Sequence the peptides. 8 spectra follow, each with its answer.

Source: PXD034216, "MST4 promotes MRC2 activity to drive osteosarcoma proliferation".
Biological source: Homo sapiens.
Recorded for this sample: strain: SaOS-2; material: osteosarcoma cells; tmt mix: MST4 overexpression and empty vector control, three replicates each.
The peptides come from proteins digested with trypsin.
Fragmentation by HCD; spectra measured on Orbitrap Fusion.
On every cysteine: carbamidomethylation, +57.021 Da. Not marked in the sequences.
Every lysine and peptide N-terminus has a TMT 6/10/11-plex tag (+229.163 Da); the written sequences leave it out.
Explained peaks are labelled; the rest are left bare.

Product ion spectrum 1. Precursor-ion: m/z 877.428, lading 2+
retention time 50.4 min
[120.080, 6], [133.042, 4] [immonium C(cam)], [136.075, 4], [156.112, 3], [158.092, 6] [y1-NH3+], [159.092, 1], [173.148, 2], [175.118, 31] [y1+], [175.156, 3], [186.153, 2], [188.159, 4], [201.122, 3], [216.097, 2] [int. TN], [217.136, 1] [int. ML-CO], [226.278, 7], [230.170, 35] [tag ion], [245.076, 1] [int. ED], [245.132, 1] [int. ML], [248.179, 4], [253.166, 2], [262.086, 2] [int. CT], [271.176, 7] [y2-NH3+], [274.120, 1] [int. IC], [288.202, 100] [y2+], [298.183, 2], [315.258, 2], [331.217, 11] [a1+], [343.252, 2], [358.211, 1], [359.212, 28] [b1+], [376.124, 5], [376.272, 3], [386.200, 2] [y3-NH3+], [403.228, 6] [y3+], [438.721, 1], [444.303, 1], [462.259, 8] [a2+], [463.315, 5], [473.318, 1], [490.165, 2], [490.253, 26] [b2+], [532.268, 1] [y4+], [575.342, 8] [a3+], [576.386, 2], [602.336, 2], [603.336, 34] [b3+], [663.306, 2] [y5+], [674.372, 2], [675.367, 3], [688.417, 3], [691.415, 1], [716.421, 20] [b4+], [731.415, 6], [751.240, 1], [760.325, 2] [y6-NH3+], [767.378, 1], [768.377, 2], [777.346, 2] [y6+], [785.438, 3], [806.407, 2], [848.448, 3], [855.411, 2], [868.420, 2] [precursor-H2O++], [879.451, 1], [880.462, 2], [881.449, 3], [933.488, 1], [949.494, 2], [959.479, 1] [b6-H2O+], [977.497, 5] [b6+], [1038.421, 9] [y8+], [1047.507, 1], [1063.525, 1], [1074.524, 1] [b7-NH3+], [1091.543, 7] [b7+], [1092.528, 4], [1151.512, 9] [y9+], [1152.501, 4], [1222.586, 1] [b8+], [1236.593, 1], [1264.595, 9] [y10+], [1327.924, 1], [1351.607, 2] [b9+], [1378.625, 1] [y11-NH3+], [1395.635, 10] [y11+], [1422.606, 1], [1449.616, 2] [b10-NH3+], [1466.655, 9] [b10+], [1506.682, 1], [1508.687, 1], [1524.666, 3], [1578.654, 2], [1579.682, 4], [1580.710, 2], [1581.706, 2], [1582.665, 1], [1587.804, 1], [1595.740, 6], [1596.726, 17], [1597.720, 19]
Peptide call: EMLICTNMEDLR
Estimated confidence: 99%

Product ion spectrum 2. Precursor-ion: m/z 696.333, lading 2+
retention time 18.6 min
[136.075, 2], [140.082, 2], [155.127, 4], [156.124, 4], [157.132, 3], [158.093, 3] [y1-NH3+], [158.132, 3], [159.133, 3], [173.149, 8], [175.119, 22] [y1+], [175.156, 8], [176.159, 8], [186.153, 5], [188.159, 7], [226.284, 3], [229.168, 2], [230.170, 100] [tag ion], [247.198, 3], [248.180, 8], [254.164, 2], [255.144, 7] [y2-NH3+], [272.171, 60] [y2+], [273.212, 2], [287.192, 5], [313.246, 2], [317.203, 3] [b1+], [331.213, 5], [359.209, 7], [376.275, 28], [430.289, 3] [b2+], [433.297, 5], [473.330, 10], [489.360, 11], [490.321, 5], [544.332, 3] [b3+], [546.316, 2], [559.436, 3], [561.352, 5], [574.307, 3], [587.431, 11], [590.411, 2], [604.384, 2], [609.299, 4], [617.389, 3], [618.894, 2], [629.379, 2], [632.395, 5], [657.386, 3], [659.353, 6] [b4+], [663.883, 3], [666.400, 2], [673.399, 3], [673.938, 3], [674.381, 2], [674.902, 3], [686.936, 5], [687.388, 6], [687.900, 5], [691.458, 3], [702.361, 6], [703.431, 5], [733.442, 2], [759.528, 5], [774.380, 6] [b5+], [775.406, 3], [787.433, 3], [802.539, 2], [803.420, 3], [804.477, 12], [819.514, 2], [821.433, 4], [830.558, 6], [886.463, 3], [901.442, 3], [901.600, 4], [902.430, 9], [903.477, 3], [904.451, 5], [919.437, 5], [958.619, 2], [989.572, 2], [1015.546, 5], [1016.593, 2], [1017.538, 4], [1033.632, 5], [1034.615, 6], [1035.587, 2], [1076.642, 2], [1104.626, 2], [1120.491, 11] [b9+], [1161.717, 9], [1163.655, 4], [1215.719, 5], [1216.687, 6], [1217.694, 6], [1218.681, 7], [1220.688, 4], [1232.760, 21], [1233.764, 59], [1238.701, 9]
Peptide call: SLNDDGSSDPR
Estimated confidence: 99%

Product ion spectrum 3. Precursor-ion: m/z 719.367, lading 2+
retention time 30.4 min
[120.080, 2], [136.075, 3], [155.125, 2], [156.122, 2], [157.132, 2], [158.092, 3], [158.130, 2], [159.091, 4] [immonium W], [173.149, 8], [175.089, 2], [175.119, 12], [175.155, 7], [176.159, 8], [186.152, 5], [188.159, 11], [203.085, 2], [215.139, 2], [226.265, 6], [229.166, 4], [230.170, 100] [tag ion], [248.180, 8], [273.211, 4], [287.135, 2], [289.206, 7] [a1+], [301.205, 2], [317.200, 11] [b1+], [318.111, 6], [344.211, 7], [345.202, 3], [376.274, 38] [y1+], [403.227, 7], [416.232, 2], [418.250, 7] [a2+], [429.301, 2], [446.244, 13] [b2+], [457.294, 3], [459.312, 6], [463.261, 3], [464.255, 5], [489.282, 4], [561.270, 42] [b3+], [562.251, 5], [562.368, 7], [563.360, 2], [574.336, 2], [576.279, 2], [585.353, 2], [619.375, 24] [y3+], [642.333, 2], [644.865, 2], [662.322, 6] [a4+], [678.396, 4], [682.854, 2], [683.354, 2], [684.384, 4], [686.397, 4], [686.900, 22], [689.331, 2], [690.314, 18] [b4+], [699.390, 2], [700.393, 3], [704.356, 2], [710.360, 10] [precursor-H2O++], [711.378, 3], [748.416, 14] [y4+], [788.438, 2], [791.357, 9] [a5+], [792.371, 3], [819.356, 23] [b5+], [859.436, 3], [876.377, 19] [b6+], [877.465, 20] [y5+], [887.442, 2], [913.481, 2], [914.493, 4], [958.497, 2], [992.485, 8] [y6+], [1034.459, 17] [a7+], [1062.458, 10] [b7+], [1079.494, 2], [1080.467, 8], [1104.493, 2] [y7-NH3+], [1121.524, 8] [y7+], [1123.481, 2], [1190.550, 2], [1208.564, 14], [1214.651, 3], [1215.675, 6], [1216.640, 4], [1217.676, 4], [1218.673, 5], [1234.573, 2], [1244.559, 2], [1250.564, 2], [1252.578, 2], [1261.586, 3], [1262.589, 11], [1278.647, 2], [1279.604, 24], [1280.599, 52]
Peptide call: SEDEEGWK
Estimated confidence: 99%

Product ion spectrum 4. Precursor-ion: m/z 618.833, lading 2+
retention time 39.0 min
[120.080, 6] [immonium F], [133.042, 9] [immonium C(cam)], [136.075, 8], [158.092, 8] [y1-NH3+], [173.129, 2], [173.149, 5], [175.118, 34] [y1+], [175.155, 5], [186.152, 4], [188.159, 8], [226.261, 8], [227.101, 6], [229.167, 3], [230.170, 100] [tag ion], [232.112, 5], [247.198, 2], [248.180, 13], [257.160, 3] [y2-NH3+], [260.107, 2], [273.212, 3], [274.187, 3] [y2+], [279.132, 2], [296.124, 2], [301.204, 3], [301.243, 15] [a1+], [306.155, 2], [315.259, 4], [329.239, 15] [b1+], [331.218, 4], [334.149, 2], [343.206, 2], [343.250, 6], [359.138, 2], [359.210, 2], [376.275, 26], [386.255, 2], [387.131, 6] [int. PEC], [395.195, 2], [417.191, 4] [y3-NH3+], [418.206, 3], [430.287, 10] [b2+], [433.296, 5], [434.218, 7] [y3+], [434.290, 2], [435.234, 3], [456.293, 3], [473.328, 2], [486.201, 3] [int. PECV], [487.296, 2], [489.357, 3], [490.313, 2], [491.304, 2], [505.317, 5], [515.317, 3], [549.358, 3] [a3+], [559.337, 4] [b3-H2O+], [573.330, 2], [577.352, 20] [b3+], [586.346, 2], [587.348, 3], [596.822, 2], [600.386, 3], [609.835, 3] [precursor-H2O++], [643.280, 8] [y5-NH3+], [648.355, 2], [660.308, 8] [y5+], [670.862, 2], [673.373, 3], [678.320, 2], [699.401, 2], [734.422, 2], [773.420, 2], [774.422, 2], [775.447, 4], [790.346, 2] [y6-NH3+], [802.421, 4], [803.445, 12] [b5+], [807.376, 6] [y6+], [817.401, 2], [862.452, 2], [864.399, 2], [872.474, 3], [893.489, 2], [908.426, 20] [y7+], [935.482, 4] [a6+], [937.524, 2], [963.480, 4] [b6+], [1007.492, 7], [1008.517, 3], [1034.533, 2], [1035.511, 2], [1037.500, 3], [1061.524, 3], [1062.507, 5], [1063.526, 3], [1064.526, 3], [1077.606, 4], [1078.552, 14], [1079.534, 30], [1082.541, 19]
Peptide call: VTFPECVR
Estimated confidence: 99%

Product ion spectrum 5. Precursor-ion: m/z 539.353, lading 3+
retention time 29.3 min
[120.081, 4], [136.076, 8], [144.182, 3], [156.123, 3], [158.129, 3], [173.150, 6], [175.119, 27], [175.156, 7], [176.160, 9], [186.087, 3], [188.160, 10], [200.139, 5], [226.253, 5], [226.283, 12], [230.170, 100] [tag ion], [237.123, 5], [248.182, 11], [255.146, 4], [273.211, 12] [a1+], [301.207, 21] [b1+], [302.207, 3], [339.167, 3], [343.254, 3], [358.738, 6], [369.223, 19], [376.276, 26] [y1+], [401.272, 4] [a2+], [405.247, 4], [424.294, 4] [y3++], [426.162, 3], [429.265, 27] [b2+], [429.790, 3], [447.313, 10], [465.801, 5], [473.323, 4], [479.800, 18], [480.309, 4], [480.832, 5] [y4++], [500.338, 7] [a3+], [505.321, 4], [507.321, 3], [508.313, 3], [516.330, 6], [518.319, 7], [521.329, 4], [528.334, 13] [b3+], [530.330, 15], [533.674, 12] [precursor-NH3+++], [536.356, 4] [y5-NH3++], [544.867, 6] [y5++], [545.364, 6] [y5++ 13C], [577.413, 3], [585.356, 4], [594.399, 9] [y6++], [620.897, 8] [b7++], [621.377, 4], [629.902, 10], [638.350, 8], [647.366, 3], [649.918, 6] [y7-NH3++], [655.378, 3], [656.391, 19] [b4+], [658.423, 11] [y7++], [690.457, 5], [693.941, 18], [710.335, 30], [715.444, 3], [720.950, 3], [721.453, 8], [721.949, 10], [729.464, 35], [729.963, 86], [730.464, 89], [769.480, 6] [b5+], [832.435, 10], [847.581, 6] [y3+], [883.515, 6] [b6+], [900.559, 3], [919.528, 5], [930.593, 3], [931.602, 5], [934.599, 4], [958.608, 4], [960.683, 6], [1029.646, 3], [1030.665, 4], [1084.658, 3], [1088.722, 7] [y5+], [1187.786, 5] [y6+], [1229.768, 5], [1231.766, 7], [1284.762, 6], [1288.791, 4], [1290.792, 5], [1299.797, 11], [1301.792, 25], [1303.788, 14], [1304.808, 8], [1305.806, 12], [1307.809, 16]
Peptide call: AQVQLNKK
Estimated confidence: 99%

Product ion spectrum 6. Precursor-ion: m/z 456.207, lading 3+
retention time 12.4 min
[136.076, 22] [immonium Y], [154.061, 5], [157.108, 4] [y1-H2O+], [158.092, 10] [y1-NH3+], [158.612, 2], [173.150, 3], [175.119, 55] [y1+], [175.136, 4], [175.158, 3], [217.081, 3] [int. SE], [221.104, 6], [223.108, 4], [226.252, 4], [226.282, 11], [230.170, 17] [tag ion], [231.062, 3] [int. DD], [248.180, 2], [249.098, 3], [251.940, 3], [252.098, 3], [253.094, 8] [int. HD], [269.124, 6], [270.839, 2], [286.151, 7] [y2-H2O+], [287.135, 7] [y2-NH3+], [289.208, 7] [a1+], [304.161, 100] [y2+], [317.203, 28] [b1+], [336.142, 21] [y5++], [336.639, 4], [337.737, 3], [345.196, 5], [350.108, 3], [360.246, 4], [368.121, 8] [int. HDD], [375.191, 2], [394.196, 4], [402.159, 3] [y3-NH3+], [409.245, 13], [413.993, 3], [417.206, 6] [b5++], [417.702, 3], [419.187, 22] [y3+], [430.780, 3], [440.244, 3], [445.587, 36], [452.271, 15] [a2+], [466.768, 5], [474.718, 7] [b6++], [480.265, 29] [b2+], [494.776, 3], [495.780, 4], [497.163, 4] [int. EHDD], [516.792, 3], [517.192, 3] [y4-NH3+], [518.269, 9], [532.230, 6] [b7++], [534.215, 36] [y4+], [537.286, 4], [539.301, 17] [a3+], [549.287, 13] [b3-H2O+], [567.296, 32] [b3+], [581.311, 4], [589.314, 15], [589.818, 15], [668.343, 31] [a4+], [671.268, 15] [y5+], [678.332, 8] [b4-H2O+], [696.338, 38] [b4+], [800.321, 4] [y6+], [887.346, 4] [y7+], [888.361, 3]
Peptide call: SYSEHDDER
Estimated confidence: 99%

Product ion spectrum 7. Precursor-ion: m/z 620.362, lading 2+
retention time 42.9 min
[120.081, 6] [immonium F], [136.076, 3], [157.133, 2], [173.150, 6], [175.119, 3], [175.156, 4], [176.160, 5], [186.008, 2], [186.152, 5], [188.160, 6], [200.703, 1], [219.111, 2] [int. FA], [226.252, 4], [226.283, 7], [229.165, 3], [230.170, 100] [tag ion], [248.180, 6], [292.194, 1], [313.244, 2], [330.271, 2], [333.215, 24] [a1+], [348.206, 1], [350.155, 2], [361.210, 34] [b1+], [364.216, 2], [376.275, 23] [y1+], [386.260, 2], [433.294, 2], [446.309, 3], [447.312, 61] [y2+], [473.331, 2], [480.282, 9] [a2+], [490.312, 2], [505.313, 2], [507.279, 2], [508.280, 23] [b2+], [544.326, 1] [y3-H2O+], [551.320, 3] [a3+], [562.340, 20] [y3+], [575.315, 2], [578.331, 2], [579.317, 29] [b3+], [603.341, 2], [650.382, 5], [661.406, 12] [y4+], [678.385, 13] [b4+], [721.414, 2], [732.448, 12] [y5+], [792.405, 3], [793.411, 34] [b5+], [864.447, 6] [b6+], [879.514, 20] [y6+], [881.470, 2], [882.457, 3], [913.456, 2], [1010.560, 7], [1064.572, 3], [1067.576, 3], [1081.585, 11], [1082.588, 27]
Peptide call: MFAVDAK
Estimated confidence: 99%

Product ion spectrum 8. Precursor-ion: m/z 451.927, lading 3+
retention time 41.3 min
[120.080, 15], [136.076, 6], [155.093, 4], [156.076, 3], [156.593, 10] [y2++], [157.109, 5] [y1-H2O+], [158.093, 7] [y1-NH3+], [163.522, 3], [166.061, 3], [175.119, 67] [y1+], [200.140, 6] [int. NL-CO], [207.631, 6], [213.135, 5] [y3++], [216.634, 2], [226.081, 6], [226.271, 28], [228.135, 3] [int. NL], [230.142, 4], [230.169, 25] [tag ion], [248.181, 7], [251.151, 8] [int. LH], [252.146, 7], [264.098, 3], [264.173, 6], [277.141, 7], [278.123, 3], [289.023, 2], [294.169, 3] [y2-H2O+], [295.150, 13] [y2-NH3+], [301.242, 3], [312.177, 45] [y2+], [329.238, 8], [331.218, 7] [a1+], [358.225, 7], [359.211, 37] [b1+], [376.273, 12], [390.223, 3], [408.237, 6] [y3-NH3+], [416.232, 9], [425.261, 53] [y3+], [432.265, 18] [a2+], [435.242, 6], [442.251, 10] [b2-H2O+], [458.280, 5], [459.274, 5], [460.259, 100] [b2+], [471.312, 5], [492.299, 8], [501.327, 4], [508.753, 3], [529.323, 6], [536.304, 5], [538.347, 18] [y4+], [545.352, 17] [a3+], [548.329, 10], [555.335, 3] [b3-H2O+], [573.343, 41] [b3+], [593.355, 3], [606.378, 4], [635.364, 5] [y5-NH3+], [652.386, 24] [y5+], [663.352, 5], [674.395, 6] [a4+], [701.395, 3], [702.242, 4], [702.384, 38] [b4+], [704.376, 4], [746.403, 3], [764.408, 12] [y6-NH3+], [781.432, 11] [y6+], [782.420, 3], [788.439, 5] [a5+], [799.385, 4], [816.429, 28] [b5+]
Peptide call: ETIENLLHR
Estimated confidence: 99%